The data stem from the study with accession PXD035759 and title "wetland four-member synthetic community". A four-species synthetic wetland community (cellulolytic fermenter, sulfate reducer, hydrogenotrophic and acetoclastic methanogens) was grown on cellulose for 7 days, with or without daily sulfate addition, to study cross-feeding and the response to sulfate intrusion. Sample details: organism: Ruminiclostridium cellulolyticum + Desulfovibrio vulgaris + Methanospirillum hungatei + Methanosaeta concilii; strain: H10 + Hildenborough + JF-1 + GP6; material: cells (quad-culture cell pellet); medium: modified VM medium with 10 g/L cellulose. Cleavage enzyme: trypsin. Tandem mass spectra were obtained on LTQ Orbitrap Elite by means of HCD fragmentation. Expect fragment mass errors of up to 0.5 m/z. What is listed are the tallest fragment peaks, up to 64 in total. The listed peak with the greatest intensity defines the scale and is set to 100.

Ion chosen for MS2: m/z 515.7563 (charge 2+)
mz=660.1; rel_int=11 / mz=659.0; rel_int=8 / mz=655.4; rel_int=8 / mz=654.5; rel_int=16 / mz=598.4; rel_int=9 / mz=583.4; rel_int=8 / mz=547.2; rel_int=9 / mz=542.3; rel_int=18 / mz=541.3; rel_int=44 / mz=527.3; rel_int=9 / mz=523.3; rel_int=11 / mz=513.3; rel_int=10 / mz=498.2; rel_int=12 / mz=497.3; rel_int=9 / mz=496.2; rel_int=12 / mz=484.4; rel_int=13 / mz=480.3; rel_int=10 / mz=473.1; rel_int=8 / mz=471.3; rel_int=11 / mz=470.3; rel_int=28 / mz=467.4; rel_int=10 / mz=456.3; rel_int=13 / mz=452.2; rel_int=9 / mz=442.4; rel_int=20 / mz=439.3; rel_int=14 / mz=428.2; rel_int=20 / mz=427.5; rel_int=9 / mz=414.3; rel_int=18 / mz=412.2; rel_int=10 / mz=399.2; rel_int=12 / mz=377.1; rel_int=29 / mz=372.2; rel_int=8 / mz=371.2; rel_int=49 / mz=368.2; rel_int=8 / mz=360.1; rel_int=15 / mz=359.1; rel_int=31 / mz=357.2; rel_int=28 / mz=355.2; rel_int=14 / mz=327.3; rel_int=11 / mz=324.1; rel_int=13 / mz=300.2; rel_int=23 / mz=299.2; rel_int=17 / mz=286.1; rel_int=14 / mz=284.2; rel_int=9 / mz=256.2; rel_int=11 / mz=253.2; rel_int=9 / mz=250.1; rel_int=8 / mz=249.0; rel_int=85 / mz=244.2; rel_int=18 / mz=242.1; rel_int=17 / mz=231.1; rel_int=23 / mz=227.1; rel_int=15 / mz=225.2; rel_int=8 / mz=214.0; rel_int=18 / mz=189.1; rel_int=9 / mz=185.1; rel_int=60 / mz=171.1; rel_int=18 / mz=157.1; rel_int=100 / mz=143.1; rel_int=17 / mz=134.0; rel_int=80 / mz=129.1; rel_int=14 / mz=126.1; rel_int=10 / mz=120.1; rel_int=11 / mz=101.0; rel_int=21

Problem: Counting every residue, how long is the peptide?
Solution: Residues: 10.

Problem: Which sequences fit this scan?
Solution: AIADLGLQDD (confidence 0.99)

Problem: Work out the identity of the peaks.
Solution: y1 = 134.0 | a2 = 157.1 | b2 = 185.1 | y2-H2O = 231.1 | y2 = 249.0 | b3 = 256.2 | y3-H2O = 359.1 | b4 = 371.2 | b4 iso1 = 372.2 | y3 = 377.1 | y4-NH3 = 473.1 | b5 = 484.4 | b6-H2O = 523.3 | b6 = 541.3 | b6 iso1 = 542.3 | y5 = 547.2 | b7 = 654.5 | b7 iso1 = 655.4